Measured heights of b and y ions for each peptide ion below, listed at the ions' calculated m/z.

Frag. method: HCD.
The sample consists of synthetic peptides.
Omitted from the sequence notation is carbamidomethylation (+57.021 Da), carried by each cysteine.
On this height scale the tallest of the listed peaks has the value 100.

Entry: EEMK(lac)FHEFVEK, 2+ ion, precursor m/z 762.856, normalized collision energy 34
147.1128;100 "y1"|259.0925;49 "b2"|935.4622;39 "y7"|788.3937;37 "y6"
1378.5984;28 "b10"|276.1554;24 "y2"|651.3348;19 "y5"|1150.4874;19 "b8"
590.2490;18 "b4"|633.8130;18 "y9++"|1003.4189;17 "b7"|522.2922;16 "y4"
1266.6188;14 "y9"

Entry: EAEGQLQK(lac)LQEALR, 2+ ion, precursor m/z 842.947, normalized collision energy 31
175.1190;100 "y1"|1170.6841;88 "y9"|729.4254;76 "y6"|616.3413;75 "y5"
1057.6000;65 "y8"|929.5414;63 "y7"|201.0870;55 "b2"|359.2401;45 "y3"
288.2030;45 "y2"|628.2937;32 "b6"|488.2827;26 "y4"|515.2096;20 "b5"
699.3490;15 "b12++"|1355.7642;10 "y11"|956.4683;10 "b8"|599.3091;9 "b10++"
1298.7427;9 "y10"|756.3522;9 "b7"|1326.6536;2 "b11"

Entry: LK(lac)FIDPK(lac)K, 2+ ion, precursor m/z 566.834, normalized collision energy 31
444.2816;100 "y3"|819.4611;80 "y6"|314.2074;63 "b2"|559.3086;23 "y4"
672.3926;21 "y5"|461.2758;21 "b3"|1019.5771;13 "y7"|147.1128;12 "y1"
510.2922;8 "y7++"|347.2289;7 "y2"|689.3868;5 "b5"|574.3599;2 "b4"
986.5557;1 "b7"|410.2342;1 "y6++"

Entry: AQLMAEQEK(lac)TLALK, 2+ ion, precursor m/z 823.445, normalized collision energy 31
200.1030;100 "b2"|313.1870;51 "b3"|1202.6627;31 "y10"|147.1128;20 "y1"
1131.6256;16 "y9"|260.1969;15 "y2"|1333.7031;14 "y11"|331.2340;13 "y3"
1002.5830;12 "y8"|545.3657;11 "y5"|874.5244;10 "y7"|1446.7872;9 "y12"
745.4818;9 "y6"|444.3181;6 "y4"|444.2275;5 "b4"|515.2646;4 "b5"
644.3073;3 "b6"|658.3317;3 "b11++"|901.4084;1 "b8"|601.7897;1 "b10++"
667.3552;1 "y11++"|1101.5245;1 "b9"|601.8350;1 "y10++"|723.8973;1 "y12++"
566.3164;1 "y9++"|501.7951;1 "y8++"|787.9266;1 "y13++"|1202.5721;1 "b10"

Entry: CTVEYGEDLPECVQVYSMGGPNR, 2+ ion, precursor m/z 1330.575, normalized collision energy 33
1593.7148;100 "y14"|175.1190;59 "y1"|718.3301;39 "y7"|1367.6195;26 "y12"
500.2576;25 "y5"|262.0856;23 "b2"|881.3934;22 "y8"|980.4619;17 "y9"
361.1540;15 "b3"

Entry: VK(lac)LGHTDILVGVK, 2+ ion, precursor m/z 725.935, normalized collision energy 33
300.1918;100 "b2"|1038.5942;73 "y10"|1151.6783;66 "y11"|147.1128;56 "y1"
303.2027;49 "y3"|676.4008;43 "y12++"|844.5139;37 "y8"|936.5149;36 "b8"
576.3428;33 "y11++"|1049.5990;30 "b9"|981.5728;28 "y9"|402.2711;27 "y4"
1205.6888;26 "b11"|823.4308;22 "b7"|491.2900;18 "y9++"|628.4392;17 "y6"
413.2758;17 "b3"|1148.6674;17 "b10"|515.3552;17 "y5"|468.7611;16 "b8++"
743.4662;14 "y7"|246.1812;13 "y2"|607.3562;13 "b5"|519.8007;10 "y10++"
412.2191;10 "b7++"|525.3031;8 "b9++"|708.4039;6 "b6"|1304.7572;5 "b12"
470.2973;4 "b4"|1351.7944;3 "y12"|603.3481;2 "b11++"

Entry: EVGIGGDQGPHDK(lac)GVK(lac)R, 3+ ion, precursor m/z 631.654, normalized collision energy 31
747.8684;100 "y13++"|832.9212;42 "y15++"|175.1190;27 "y1"|286.1397;18 "b3"
229.1183;15 "b2"|719.3577;15 "y12++"|569.3042;14 "y9++"|633.3335;10 "y10++"
846.4680;10 "y6"|731.4410;10 "y5"|375.2350;9 "y2"|540.7935;8 "y8++"
531.3250;5 "y4"|804.4105;5 "y14++"|1137.6011;4 "y9"|1080.5796;3 "y8"
690.8469;3 "y11++"|492.2671;2 "y7++"|1265.6597;2 "y10"|983.5269;1 "y7"
474.3035;1 "y3"|1380.6866;1 "y11"|581.7598;1 "b12++"|1494.7295;1 "y13"

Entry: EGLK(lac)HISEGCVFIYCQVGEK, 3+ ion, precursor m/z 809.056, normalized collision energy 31
147.1128;100 "y1"|333.1768;70 "y3"|512.2589;69 "b9++"|1023.5106;52 "b9"
498.7446;49 "y8++"|637.3304;36 "b5"|750.4145;33 "b6"|432.2453;30 "y4"
560.3038;22 "y5"|641.8085;20 "b11++"|1075.5059;17 "b18++"|1063.5059;16 "y17++"
730.3391;14 "y12++"|1402.6494;10 "y11"|837.4465;10 "b7"|1282.6096;9 "b11"
963.4479;8 "y16++"|1148.5587;8 "y19++"|838.3763;7 "y14++"|794.8604;7 "y13++"
1046.9951;5 "b17++"|966.4891;5 "b8"|1140.0272;4 "b19++"|187.0713;3 "b2"

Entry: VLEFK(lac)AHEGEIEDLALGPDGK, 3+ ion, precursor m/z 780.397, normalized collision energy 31
473.2354;100 "y5"|147.1128;79 "y1"|213.1598;65 "b2"|586.3195;42 "y6"
416.2140;39 "y4"|204.1343;34 "y2"|342.2024;33 "b3"|770.4407;22 "y8"
825.9021;22 "y16++"|1064.0156;22 "y19++"|1212.5895;20 "b10"|885.4677;20 "y9"
657.3566;17 "y7"|1068.5284;17 "b19++"|564.3008;15 "y11++"|1014.5102;14 "y10"
925.9601;13 "y17++"|1313.6583;11 "y13"|785.3752;10 "b13++"|1120.5577;9 "y20++"
329.1819;7 "y7++"|790.3835;7 "y15++"|663.3405;6 "b11++"|293.6634;6 "y6++"
1442.7009;5 "y14"|999.4944;5 "y18++"|689.3868;3 "b5"|760.4240;3 "b6"
1127.5942;3 "y11"|542.2771;3 "b9++"|1026.5255;3 "b8"|1569.7432;3 "b13"
237.1214;2 "y5++"

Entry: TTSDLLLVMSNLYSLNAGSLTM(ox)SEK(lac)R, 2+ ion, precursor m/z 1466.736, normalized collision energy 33
1281.6104;100 "y11"|1481.7264;92 "y13"|591.3097;67 "y4"|405.1616;64 "b4"